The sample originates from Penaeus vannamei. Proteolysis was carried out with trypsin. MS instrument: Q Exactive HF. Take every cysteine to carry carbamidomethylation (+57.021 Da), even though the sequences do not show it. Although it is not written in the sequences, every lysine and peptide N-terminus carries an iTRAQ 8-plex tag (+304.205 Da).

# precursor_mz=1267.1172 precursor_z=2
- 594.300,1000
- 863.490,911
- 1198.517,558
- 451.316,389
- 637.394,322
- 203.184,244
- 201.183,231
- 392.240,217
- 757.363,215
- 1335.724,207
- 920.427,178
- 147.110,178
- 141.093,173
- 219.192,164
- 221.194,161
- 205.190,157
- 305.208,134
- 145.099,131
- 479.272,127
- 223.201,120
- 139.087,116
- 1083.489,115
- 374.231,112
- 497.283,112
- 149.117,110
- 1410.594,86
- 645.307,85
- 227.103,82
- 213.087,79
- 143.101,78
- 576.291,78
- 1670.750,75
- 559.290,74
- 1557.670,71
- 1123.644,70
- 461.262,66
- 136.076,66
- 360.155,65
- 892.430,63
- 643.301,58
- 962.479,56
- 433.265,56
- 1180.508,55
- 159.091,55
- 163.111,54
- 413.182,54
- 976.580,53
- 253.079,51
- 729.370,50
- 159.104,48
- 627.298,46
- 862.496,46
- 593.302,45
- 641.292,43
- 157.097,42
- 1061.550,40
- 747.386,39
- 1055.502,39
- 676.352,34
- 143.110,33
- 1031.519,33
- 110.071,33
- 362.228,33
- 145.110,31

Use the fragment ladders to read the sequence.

Precursor m/z 1267.1172 at 2+ works out to 2532.220 Da neutral mass.

y ions, from the C-terminus, starting at water plus a proton (19.018):
y1 451.316: +432.298 = K(+304.21)
y2 637.394: +186.078 = W
y4 863.490: +226.096 = a gap that may be E + P (this step gives no order)
y5 976.580: +113.090 = L/I
y6 1123.644: +147.064 = F
y8 1335.724: +212.080 = a gap that may be D + P (this step gives no order)
The whole peptide (MH+) lies 1197.50 above the last y ion, matching an open gap

Beginning at a proton (1.007), read the b ions from the N-terminus:
b1 392.240: +391.233 = S with the terminal +304.21
b2 479.272: +87.032 = S
b3 594.300: +115.028 = a mass that would fit D
b4 757.363: +163.063 = Y
b5 920.427: +163.064 = Y
b6 1083.489: +163.062 = Y
b7 1198.517: +115.028 = D
b9 1410.594: +212.077 = a gap that may be D + P (this step gives no order)
b10 1557.670: +147.076 = F
b11 1670.750: +113.080 = L/I

Partial sequence: SS(115.028 Da)YYYD(212.077 Da)FL(226.096 Da)WK. Mass does not tell L from I, so L stands for either.

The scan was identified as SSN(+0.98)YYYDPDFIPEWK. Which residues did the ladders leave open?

115.028 = N(+0.98) (calculated 115.027)
212.077 = PD (calculated 212.080)
226.096 = PE (calculated 226.095)
Whole peptide: calculated 2532.231 Da, measured 2532.220.

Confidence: 0.99
Peak identities: immonium Y 136.076, immonium W 159.091, DP internal 213.087, PE internal 227.103, PDF internal 360.155, b1+ 392.240, PEW internal 413.182, y1+ 451.316, b2-H2O+ 461.262, b2+ 479.272, b3-H2O+ 576.291, b3+ 594.300, y2+ 637.394, a4+ 729.370, b4+ 757.363, y4+ 863.490, a5+ 892.430, b5+ 920.427, y5+ 976.580, a6+ 1055.502, b6+ 1083.489, y6+ 1123.644, b7-H2O+ 1180.508, b7+ 1198.517, y8+ 1335.724, b9+ 1410.594, b10+ 1557.670, b11+ 1670.750